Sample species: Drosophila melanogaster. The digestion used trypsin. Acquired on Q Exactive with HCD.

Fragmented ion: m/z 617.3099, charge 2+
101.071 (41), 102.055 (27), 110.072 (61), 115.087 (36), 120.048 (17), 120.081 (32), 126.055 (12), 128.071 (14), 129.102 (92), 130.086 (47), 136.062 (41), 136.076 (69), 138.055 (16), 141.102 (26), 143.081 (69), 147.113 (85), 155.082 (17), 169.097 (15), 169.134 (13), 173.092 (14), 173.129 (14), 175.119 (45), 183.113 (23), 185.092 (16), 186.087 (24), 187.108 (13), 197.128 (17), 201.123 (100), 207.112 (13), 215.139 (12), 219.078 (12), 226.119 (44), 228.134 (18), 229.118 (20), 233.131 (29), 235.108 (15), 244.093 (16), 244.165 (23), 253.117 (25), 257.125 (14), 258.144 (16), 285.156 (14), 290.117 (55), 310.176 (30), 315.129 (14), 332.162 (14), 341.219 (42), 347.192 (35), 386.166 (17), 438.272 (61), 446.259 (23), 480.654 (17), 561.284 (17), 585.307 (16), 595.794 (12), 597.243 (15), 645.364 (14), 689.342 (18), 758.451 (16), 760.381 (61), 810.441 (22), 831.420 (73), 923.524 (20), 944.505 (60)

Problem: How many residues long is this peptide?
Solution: It contains 11 residues.

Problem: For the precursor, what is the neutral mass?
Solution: (m/z − 1.00728) × 2 = 1232.605 Da.

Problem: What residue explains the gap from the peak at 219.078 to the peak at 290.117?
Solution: With a residue mass of 71.037, alanine (A) matches the gap of 71.039.

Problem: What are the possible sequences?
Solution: MSALNRSNGQR
Probability correct: 98%

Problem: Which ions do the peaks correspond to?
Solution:
ion	m/z
y1	175.12
y5	561.28
y7	831.42
y8	944.51
b2	219.08
b3	290.12
b7	760.38
immonium Q	101.07